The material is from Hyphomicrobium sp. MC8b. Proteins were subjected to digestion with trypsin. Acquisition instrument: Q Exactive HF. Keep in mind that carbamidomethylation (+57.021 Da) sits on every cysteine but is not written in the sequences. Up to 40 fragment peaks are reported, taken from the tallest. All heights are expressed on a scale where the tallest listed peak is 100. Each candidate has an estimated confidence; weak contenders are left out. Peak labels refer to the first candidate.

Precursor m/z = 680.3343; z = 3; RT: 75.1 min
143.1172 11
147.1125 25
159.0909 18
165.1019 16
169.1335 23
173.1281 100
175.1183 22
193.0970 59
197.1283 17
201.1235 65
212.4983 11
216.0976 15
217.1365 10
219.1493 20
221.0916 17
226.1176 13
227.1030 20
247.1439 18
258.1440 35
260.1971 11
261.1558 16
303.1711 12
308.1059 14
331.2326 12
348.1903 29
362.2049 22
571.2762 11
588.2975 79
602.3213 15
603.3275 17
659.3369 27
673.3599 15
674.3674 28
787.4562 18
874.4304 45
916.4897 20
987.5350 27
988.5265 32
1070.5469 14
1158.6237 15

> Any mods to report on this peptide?
No, none.

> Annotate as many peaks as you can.
y1	147.1125
internal PV-CO	169.1335
a2	173.1281
internal PV	197.1283
b2	201.1235
internal TN	216.0976
internal FV-CO	219.1493
internal PE	227.1030
internal FV	247.1439
y2	261.1558
internal FC	308.1059
b3	348.1903
y3	362.2049
y5-NH3	571.2762
y5	588.2975
y6	659.3369
y8	874.4304
y10	1070.5469

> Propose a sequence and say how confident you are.
SLFVFCTNPVSQAPETNK
How sure: secure